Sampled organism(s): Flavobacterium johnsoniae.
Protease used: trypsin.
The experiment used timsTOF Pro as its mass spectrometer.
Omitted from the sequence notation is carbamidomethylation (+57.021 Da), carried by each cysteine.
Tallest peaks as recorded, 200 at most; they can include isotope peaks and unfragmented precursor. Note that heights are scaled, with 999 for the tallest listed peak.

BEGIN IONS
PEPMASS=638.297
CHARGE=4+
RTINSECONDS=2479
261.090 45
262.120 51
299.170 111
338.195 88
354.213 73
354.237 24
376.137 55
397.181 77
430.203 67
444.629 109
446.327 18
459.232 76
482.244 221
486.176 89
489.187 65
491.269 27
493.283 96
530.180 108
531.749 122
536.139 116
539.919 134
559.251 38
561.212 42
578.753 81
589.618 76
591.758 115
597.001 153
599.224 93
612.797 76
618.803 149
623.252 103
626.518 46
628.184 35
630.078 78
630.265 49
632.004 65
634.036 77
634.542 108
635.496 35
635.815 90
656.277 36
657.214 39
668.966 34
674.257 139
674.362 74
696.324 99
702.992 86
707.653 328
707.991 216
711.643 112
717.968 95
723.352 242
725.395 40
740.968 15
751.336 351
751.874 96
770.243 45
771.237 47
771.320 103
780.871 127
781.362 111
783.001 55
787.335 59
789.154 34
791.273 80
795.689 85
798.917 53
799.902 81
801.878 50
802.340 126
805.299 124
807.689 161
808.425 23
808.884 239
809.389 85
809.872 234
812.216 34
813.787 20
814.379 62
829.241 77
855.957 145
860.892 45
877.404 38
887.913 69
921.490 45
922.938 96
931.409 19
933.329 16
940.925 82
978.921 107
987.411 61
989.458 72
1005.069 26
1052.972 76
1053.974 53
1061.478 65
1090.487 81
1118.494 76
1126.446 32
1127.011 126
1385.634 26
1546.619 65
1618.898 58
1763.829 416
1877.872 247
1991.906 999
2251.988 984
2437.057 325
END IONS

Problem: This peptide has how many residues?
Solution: Its length is 23 residues.

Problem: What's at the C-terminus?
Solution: Arginine, i.e. R.

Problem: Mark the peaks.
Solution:
  674.362 y6
  618.803 y11++
  482.244 y13+++
  808.884 y15++
  1763.829 y16
  1877.872 y17
  1991.906 y18
  707.653 y19+++
  2251.988 y20
  751.336 y20+++
  2437.057 y22
  299.170 b3
  430.203 b4
  559.251 b5
  787.335 b7
  539.919 b14+++
  656.277 b6-NH3
  987.411 b18-NH3++
  634.036 precursor-NH3++++
  261.090 int. ME
  262.120 int. NF
  707.991 y19+++ isotope
  809.389 y15++ isotope

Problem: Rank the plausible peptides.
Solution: IGQMENNFGDAHFRGSDNGNTIR 0.99

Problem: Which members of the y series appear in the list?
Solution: y6, y11, y13, y15, y16, y17, y18, y19, y20 and y22.

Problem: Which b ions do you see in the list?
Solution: b3, b4, b5, b7 and b14.

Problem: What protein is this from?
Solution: Porin (SAMN05444388_101124, A0A1M5FVJ1), residues 168 to 190.

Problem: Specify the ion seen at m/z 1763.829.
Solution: Ion: y16. m/z: 1763.829. Corresponds to the last 16 residues (FGDAHFRGSDNGNTIR), charge 1+.